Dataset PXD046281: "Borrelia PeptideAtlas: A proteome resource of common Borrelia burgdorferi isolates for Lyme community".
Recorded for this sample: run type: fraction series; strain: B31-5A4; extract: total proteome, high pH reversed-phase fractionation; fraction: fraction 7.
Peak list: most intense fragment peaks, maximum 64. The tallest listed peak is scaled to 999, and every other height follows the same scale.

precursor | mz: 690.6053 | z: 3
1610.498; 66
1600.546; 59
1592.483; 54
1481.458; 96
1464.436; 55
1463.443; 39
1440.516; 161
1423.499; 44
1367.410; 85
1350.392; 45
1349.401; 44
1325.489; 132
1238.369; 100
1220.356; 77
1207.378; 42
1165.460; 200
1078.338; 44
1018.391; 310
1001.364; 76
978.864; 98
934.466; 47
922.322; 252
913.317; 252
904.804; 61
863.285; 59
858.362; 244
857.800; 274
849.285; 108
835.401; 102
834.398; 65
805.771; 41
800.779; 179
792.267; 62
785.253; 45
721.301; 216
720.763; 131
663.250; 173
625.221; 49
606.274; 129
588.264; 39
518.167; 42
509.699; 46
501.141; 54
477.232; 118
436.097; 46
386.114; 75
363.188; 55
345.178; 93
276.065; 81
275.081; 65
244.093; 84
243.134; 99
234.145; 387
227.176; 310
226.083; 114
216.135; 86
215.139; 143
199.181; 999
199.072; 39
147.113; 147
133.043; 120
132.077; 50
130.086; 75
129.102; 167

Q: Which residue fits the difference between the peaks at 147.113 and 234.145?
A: That is a gap of 87.032, so it matches serine (S) (residue mass 87.032).

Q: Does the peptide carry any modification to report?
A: Yes. Present: carbamidomethylation on C5, carbamidomethylation on C7 and carbamidomethylation on C9.

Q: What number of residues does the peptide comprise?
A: The peptide has 16 residues.

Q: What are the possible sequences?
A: LLENC(+57.02)DC(+57.02)FC(+57.02)HDENESK
Probability: 99%

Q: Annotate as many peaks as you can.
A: 129.102 y1-H2O | 130.086 y1-NH3 | 133.043 imm(C(cam)) | 147.113 y1 | 199.181 a2 | 215.139 int. LE-CO | 216.135 y2-H2O | 226.083 int. EN-H2O | 227.176 b2 | 234.145 y2 | 243.134 int. LE | 244.093 int. EN | 275.081 int. NC(+57.02) | 276.065 int. C(+57.02)D | 345.178 y3-H2O | 363.188 y3 | 436.097 int. C(+57.02)DC(+57.02) | 477.232 y4 | 509.699 y8++ | 588.264 y5-H2O | 606.274 y5 | 663.250 y10++ | 720.763 y11++ | 721.301 y6 | 792.267 y12-NH3++ | 800.779 y12++ | 849.285 y13-NH3++ | 857.800 y13++ | 858.362 y7 | 913.317 y14-H2O++ | 922.322 y14++ | 978.864 y15++ | 1001.364 y8-NH3 | 1018.391 y8 | 1165.460 y9 | 1325.489 y10 | 1423.499 y11-NH3 | 1440.516 y11 | 1600.546 y12

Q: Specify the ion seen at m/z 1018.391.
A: The peak at m/z 1018.391 is y8: the last 8 residues (CHDENESK), charge 1+.